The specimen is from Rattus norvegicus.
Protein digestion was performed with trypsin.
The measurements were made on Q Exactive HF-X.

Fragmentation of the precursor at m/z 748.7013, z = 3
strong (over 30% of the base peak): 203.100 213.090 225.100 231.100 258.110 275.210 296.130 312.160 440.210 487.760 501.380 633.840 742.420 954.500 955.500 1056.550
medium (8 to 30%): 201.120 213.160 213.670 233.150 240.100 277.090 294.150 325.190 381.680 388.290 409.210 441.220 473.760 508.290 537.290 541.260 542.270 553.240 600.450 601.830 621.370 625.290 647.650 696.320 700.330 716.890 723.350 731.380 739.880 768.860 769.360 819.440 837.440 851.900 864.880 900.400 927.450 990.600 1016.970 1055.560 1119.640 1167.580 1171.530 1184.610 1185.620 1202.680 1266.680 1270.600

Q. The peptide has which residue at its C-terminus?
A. Leucine or isoleucine, L/I.

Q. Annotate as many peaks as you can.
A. 233.150 (y2 +TL) | 700.330 (y7) | 927.450 (y10 +AGV) | 1171.530 (y12 +ED) | 1270.600 (y13 +V) | 768.860 (y15 2+ +EH) | 213.160 (b2 +VI) | 508.290 (b5 +SHA) | 621.370 (b6 +I) | 837.440 (b8 +SE) | 487.760 (b9 2+ +H) | 537.290 (b10 2+ +V) | 723.350 (b14 2+) | 819.440 (b8-H2O) | 1055.560 (b10-H2O) | 1184.610 (b11-H2O) | 769.360 (y15 2+ M+1) | 1185.620 (b11-H2O M+1)

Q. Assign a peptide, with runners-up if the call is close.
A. VISHAISEHVEDAGVHSGDATL
How sure: firm

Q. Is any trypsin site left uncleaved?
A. No site was missed.

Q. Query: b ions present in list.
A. b2, b5, b6, b8, b9, b10 and b14.

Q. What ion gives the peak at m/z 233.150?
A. The identity of the m/z 233.150 peak is y2: the last 2 residues (TL), charge 1+.